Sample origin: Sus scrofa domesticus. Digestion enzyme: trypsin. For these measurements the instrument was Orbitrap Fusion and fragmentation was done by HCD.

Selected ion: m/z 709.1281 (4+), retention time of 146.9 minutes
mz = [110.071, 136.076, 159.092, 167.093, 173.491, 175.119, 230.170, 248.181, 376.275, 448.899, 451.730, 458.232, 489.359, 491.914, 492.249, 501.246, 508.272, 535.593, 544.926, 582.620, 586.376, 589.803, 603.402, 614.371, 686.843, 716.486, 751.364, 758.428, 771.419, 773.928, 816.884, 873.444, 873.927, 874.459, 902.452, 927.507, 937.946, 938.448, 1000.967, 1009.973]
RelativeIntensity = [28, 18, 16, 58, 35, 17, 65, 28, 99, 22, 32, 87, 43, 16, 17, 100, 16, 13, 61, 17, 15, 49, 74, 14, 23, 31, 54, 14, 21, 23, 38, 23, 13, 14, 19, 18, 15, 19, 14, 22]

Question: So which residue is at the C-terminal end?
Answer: K, lysine.

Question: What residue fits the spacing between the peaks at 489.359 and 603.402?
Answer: Subtraction gives 114.043, which matches the residue mass of asparagine (N) (114.043).

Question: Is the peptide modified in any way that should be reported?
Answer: Yes. On the peptide: a TMT 6/10/11-plex tag on the N-terminus, carbamidomethylation on H9 and a TMT 6/10/11-plex tag on K20.

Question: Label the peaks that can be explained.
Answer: {"b10 3+": 501.246, "y1": 376.275, "b9 3+": 458.232, "y3": 603.402, "tag ion": 230.170, "b11 3+": 544.926, "b10 2+": 751.364, "b8 2+": 589.803, "y2": 489.359, "b11 2+": 816.884, "b6 2+": 451.730, "y4": 716.486, "imm H": 110.071, "b9 2+": 686.843, "b15 2+": 1009.973, "b13 2+ 13C": 938.448, "b6": 902.452, "imm Y": 136.076, "b12 3+": 582.620, "b7 2+": 508.272, "b13 2+": 937.946, "y3-NH3": 586.376, "a6": 874.459, "b15-H2O 2+": 1000.967}

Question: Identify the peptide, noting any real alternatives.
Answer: (+229.16)-TREGNDLYH(+57.02)EMIESGVINLK(+229.16)
Confidence: 0.90

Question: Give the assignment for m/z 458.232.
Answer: The ion b9 3+ gives the peak at m/z 458.232; it corresponds to the first 9 residues (TREGNDLYH), charge 3+.